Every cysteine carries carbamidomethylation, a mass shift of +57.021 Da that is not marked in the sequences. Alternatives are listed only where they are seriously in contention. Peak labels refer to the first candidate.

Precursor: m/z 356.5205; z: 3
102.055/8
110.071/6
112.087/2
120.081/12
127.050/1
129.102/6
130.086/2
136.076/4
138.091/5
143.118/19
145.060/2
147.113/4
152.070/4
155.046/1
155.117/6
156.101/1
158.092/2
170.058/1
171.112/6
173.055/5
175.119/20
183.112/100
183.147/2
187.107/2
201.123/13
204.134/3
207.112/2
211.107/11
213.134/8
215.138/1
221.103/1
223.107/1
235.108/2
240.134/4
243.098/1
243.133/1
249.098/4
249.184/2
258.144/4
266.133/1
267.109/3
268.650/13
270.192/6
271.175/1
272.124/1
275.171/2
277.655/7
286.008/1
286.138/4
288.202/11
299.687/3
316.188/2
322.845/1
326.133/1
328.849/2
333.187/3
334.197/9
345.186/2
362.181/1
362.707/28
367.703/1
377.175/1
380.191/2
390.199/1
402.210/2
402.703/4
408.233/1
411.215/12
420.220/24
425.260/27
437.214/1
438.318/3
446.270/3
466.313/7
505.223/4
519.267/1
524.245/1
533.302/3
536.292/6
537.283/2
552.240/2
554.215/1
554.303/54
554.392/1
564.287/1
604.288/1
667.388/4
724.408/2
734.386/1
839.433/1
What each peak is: {"y1 +R": 175.119, "y2 +I": 288.202, "y3 +H": 425.260, "y3^2": 213.134, "y4 +E": 554.303, "y4^2": 277.655, "y5 +I": 667.388, "y5^2": 334.197, "y6 +G": 724.408, "y6^2": 362.707, "y7 +D": 839.433, "y7^2": 420.220, "y1-NH3": 158.092, "y2-H2O": 270.192, "y2-NH3": 271.175, "y3-NH3": 408.233, "y4-H2O": 536.292, "y4-H2O^2": 268.650, "y7-H2O^2": 411.215, "b2-H2O": 211.107, "b3-H2O": 326.133, "a1": 102.055, "a2": 201.123, "int. GI-CO": 143.118, "int. DG-CO": 145.060, "int. GI": 171.112, "int. DG": 173.055, "int. IE-CO": 215.138, "int. IE": 243.133, "int. EH-H2O": 249.098, "int. EH": 267.109, "int. VDG": 272.124, "int. DGI": 286.138, "int. IEH-H2O": 362.181, "int. IEH": 380.191, "int. GIEH": 437.214, "imm. H": 110.071, "imm. R-NH3": 112.087}
Proposed peptides:
1. EVDGIEHIR | 99%
Chemical formula: C45H74N14O16; Explained intensity: 58%; Order not shown by the fragments: E1-V2

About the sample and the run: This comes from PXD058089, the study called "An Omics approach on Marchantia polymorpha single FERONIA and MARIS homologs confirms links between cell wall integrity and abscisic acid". Source organism: Marchantia polymorpha. Experimental condition: run type: fraction series; material: thallus with rhizoids; pooled conditions: Tak-1, Tak-2, Mpfer-1, Mpmri-1; extract: strong cation exchange fractionation; fraction: SCX fraction 8. Digest: trypsin. The peptide ions were fragmented by HCD; the mass spectrometer was Q Exactive Plus.